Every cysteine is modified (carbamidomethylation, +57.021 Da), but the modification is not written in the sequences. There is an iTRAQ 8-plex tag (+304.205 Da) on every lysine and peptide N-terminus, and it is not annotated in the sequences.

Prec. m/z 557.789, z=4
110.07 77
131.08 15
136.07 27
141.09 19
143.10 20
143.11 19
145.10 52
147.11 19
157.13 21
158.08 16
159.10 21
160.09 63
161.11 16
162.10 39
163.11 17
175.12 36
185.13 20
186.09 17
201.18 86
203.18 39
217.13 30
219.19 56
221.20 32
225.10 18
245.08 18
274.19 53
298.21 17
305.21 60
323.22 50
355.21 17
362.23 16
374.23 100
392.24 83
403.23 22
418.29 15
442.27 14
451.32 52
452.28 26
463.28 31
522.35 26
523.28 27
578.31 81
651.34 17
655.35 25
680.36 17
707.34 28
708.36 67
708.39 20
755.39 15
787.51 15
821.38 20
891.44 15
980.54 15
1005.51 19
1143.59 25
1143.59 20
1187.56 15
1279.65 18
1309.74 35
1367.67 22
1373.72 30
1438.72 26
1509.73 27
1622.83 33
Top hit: SMQGFPFYDKPM[Oxidation]R, probability 90%
Modifications: oxidation on M12
Calculated monoisotopic mass: 2227.1379 Da
Backbone bonds with an ion: 6 of 12
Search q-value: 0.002
From protein: U1 small nuclear ribonucleoprotein A (Snrpa, Q62189)
Organism: Mus musculus
Precursor neutral mass: 2227.127 Da
Order not shown by the fragments: P6-M12
Interpreted peaks: 175.12 = y1 | 1373.72 = y8 | 392.24 = b1 | 523.28 = b2 | 651.34 = b3 | 708.36 = b4 | 787.51 = y4-CH4SO | 136.07 = imm Y

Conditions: Sample from Mus musculus. Sample conditions: material: cultured fibroblast cells; time: 24 h treatment; medium: DMEM with 10% fetal bovine serum; mixed in run: normal NIH-3T3 and Ras-transformed NIH-3T3 cells treated with vehicle (DMSO), geldanamycin, PU-H71 or pochoxime A. Proteolysis was carried out with trypsin. Tandem mass spectra were obtained on TripleTOF 5600.